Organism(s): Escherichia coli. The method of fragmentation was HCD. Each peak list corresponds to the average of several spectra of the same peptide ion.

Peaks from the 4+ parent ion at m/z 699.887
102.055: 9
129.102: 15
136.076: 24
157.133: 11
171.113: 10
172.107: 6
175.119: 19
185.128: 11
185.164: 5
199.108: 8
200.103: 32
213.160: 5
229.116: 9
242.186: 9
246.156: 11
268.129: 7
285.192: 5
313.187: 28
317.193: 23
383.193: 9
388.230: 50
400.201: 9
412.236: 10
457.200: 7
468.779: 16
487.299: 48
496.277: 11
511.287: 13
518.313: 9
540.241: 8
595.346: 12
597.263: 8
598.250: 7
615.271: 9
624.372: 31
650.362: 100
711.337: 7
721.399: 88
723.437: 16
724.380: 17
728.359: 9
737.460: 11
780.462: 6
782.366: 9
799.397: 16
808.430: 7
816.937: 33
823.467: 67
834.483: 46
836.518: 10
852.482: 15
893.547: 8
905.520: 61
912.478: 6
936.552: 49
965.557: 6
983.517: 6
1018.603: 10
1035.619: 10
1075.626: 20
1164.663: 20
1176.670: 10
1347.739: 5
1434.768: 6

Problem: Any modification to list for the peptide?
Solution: Yes, specifically carbamylation on the N-terminus.

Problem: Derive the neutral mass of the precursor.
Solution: The neutral mass is 2795.519 Da, from (m/z − 1.00728) × 4.

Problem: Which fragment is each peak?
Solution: 102.055 -> E immonium, 136.076 -> Y immonium, 157.133 -> internal-IA-CO, 171.113 -> internal-GI, 172.107 -> a2, 175.119 -> y1, 185.128 -> internal-IA, 185.164 -> internal-VL-CO, 199.108 -> internal-PT, 200.103 -> b2, 213.160 -> internal-VL, 229.116 -> internal-VE, 242.186 -> internal-LK, 246.156 -> y2, 285.192 -> a3, 313.187 -> b3, 317.193 -> y3, 383.193 -> internal-PGVE, 388.230 -> y4, 412.236 -> b8++, 457.200 -> internal-PTSGN, 468.779 -> b9++, 487.299 -> y5, 496.277 -> internal-PGVEL, 518.313 -> b10++, 595.346 -> internal-PGVELV, 650.362 -> y6, 721.399 -> y7, 808.430 -> y17-NH3++, 816.937 -> y17++, 823.467 -> b8, 834.483 -> y8, 905.520 -> y9, 936.552 -> b9, 1018.603 -> y10, 1035.619 -> b10, 1075.626 -> y11, 1164.663 -> b11, 1176.670 -> y12, 1347.739 -> y14, 1434.768 -> y15

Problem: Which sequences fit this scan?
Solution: (+43.01)-GVLKPGVELVEPTSGNTGIALAYVAAAR (prob. 0.99)

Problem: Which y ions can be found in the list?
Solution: y1, y2, y3, y4, y5, y6, y7, y8, y9, y10, y11, y12, y14, y15 and y17.

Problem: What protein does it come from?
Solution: Cysteine synthase A (cysK, P0ABK5), residues 57 to 84.